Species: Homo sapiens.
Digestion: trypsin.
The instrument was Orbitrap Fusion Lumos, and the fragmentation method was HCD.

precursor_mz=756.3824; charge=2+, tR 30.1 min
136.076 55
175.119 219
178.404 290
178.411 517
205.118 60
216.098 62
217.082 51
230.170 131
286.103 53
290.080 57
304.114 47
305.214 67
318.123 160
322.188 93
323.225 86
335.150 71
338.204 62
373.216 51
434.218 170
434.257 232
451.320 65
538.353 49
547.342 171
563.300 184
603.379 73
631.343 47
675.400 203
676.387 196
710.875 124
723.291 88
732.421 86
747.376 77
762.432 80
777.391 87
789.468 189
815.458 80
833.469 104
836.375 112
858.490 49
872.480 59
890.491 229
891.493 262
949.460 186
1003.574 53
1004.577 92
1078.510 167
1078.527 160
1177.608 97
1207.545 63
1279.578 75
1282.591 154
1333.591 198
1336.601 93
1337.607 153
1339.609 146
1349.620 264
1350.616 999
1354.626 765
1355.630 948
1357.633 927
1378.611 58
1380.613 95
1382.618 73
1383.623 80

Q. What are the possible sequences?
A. [TMTpro]-EEILC[Carbamidomethyl]EVC[Carbamidomethyl]R, 0.99

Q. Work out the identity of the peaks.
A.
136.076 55 ?
175.119 219 y1
178.404 290 ?
178.411 517 ?
205.118 60 ?
216.098 62 ?
217.082 51 ?
230.170 131 ?
286.103 53 ?
290.080 57 ?
304.114 47 ?
305.214 67 whole tag
318.123 160 y2-NH3
322.188 93 ?
323.225 86 ?
335.150 71 y2
338.204 62 ?
373.216 51 ?
434.218 170 y3
434.257 232 b1
451.320 65 ?
538.353 49 ?
547.342 171 ?
563.300 184 b2
603.379 73 ?
631.343 47 ?
675.400 203 ?
676.387 196 b3
710.875 124 ?
723.291 88 y5
732.421 86 ?
747.376 77 p-H2O++
762.432 80 ?
777.391 87 ?
789.468 189 b4
815.458 80 ?
833.469 104 ?
836.375 112 y6
858.490 49 ?
872.480 59 ?
890.491 229 ?
891.493 262 ?
949.460 186 y7
1003.574 53 ?
1004.577 92 ?
1078.510 167 y8
1078.527 160 ?
1177.608 97 b7
1207.545 63 ?
1279.578 75 ?
1282.591 154 ?
1333.591 198 ?
1336.601 93 ?
1337.607 153 ?
1339.609 146 ?
1349.620 264 ?
1350.616 999 ?
1354.626 765 ?
1355.630 948 ?
1357.633 927 ?
1378.611 58 ?
1380.613 95 ?
1382.618 73 ?
1383.623 80 ?

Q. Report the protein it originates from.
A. Transcription factor IIIA (GTF3A, Q92664), residues 215 to 223.

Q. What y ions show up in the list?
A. y1, y2, y3, y5, y6, y7 and y8.